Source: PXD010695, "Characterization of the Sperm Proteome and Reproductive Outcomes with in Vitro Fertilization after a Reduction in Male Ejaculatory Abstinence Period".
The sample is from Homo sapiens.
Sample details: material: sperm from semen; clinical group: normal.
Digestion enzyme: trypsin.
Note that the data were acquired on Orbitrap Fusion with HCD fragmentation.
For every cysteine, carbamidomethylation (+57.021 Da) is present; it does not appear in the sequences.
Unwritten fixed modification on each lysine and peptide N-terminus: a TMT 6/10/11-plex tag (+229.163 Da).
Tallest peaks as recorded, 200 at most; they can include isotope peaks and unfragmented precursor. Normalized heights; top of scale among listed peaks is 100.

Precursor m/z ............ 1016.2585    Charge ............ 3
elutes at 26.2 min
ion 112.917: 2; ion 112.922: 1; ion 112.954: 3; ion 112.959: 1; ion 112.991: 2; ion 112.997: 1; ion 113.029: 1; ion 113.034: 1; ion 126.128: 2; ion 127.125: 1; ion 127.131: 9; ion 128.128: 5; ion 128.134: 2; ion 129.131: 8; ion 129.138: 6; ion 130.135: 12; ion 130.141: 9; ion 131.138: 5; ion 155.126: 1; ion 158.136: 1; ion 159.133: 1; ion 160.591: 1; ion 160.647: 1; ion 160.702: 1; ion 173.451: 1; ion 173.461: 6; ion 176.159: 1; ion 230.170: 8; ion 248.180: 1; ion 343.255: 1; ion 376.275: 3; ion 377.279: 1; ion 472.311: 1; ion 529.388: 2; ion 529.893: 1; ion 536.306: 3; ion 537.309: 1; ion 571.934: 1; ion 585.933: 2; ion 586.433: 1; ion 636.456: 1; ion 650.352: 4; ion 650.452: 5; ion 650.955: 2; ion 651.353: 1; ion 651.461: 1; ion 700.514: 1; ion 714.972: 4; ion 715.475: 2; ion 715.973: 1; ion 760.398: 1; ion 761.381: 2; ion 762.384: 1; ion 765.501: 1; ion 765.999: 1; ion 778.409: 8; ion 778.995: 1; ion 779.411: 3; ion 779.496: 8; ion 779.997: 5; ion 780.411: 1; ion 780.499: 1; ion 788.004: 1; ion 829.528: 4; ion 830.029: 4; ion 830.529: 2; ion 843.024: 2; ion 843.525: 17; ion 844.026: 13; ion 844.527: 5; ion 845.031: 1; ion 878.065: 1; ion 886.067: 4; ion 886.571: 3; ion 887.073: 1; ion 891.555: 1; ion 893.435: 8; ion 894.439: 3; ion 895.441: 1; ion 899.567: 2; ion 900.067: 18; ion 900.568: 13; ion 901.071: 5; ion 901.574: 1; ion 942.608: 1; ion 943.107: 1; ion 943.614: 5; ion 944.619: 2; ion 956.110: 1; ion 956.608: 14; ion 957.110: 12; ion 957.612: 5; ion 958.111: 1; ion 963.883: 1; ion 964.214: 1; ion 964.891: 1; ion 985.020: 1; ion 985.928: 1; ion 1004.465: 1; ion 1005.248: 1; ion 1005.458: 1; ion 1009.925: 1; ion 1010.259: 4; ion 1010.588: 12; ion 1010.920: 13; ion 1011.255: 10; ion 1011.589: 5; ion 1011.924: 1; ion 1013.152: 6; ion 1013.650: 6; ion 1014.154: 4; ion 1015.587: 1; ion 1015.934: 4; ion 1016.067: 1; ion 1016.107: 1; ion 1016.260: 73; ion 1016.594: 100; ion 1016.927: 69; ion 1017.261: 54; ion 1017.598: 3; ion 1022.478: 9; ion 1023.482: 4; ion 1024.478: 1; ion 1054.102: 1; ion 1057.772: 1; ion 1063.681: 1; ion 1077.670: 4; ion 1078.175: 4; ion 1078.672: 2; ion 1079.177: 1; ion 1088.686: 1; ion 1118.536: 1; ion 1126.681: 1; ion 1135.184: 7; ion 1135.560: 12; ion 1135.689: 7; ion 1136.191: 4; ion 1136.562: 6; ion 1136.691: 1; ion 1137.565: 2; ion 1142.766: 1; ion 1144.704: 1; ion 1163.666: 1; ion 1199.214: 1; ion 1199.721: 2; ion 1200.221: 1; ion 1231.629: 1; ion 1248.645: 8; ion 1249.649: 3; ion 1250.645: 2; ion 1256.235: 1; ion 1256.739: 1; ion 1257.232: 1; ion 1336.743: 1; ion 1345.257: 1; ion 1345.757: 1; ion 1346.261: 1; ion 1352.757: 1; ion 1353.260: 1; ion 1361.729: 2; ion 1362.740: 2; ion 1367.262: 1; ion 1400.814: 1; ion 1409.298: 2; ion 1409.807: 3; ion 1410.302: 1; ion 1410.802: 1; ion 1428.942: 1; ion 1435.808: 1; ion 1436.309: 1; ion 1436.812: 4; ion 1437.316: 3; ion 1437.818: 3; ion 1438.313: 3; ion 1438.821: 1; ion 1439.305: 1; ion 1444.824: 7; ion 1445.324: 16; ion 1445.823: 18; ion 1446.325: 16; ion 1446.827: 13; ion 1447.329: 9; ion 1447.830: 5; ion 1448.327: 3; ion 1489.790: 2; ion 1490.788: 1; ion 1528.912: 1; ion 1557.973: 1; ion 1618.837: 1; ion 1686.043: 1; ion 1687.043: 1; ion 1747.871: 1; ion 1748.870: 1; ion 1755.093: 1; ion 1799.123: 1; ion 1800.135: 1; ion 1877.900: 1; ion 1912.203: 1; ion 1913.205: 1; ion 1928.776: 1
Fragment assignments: y1 (376.275), y2 (536.306), y3 (650.352), y4 (778.409), y5 (893.435), y6 (1022.478), y7 (1135.560), y8 (1248.645), y9 (1361.729), y10 (1489.790), y11 (1618.837), y12 (1747.871), y16++ (1352.757), b1 (343.255), b2 (700.514), b3 (1057.772), b3++ (529.388), b4++ (585.933), b5++ (650.452), b6 (1428.942), b6++ (714.972), b7 (1557.973), b7++ (779.496), b8 (1686.043), b8++ (843.525), b9 (1799.123), b9++ (900.067), b10 (1912.203), b10++ (956.608), b11++ (1013.152), b12++ (1077.670), b13++ (1135.184), b14++ (1199.214), b15++ (1256.235), y4-H2O (760.398), y4-NH3 (761.381), y6-H2O (1004.465), y7-NH3 (1118.536), y8-NH3 (1231.629), b9-NH3++ (891.555), b13-NH3++ (1126.681), p-H2O+++ (1010.259), p-NH3+++ (1010.588), p+++ (1016.260), whole tag (230.170), reporter ion (126.128), reporter ion (127.125), reporter ion (127.131), reporter ion (128.128), reporter ion (128.134), reporter ion (129.131), reporter ion (129.138), reporter ion (130.135), reporter ion (130.141), reporter ion (131.138), y1 isotope (377.279), b3++ isotope (529.893), y2 isotope (537.309), b4++ isotope (586.433), b5++ isotope (650.955), y3 isotope (651.353), b5++ 2nd isotope (651.461), b6++ isotope (715.475), b6++ 2nd isotope (715.973), y4-NH3 isotope (762.384), y4 isotope (779.411), b7++ isotope (779.997), y4 2nd isotope (780.411), b7++ 2nd isotope (780.499), b8++ isotope (844.026), b8++ 2nd isotope (844.527), b8++ 3rd isotope (845.031), y5 isotope (894.439), y5 2nd isotope (895.441), b9++ isotope (900.568), b9++ 2nd isotope (901.071), b9++ 3rd isotope (901.574), b10++ isotope (957.110), b10++ 2nd isotope (957.612), b10++ 3rd isotope (958.111), p-NH3+++ isotope (1010.920), p-NH3+++ 2nd isotope (1011.255), p-NH3+++ 3rd isotope (1011.589), b11++ isotope (1013.650), b11++ 2nd isotope (1014.154), p+++ isotope (1016.594), p+++ 2nd isotope (1016.927), p+++ 3rd isotope (1017.261), y6 isotope (1023.482), y6 2nd isotope (1024.478), b12++ isotope (1078.175), b12++ 2nd isotope (1078.672), b12++ 3rd isotope (1079.177), b13++ isotope (1135.689), b13++ 2nd isotope (1136.191), y7 isotope (1136.562), b13++ 3rd isotope (1136.691), y7 2nd isotope (1137.565), b14++ isotope (1199.721), b14++ 2nd isotope (1200.221), y8 isotope (1249.649), y8 2nd isotope (1250.645), b15++ isotope (1256.739), b15++ 2nd isotope (1257.232), y16++ isotope (1353.260), y9 isotope (1362.740), y10 isotope (1490.788), b8 isotope (1687.043), y12 isotope (1748.870), b9 isotope (1800.135), b10 isotope (1913.205)
Best hit: LKKLEEEQIILEDQNCK
Assignment confidence: 0.99
Mods: only the fixed ones; Elemental formula: C123[13C]16H236N28[15N]4O40S; Precursor mass error: -0.6 ppm; Intensity explained: 78%; Bond coverage: 16 of 16; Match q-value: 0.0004; Source protein: Myosin-9 (MYH9, P35579); Residues: 973-989; Order not fixed by the main ion series: none